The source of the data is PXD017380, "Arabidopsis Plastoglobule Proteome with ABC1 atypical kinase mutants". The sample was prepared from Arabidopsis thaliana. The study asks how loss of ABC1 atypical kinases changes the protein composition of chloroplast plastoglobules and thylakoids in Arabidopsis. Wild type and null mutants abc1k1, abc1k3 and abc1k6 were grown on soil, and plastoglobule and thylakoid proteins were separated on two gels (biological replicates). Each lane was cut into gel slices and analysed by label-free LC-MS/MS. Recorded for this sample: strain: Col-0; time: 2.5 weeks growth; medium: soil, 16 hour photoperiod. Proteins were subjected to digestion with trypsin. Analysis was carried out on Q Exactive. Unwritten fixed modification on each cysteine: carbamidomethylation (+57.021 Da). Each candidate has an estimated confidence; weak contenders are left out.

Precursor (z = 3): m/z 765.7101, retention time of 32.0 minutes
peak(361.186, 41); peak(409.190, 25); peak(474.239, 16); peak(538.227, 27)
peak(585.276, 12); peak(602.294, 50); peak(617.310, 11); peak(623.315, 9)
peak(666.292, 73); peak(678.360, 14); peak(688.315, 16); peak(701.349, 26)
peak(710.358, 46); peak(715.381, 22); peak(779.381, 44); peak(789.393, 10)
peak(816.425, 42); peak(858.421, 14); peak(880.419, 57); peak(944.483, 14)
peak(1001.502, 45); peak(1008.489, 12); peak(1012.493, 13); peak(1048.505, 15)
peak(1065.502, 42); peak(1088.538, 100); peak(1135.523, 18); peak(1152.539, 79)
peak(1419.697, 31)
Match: NFVGQAATSPGISGQTIQESM(+15.99)R, 99%
PTMs: oxidation on M21
Formula: C95H155N29O35S
Observed mass: 2294.108 Da
Annotated peaks: 409.190 = y3, 538.227 = y4, 666.292 = y5, 779.381 = y6, 880.419 = y7, 1008.489 = y8, 1065.502 = y9, 1152.539 = y10, 1419.697 = y13, 710.358 = y13++, 361.186 = b3, 617.310 = b6, 789.393 = b8, 602.294 = y5-CH4SO, 715.381 = y6-CH4SO, 816.425 = y7-CH4SO, 944.483 = y8-CH4SO, 1001.502 = y9-CH4SO, 1088.538 = y10-CH4SO, 1135.523 = y10-NH3, 701.349 = y13-H2O++, 858.421 = b9-H2O, 1012.493 = b11-H2O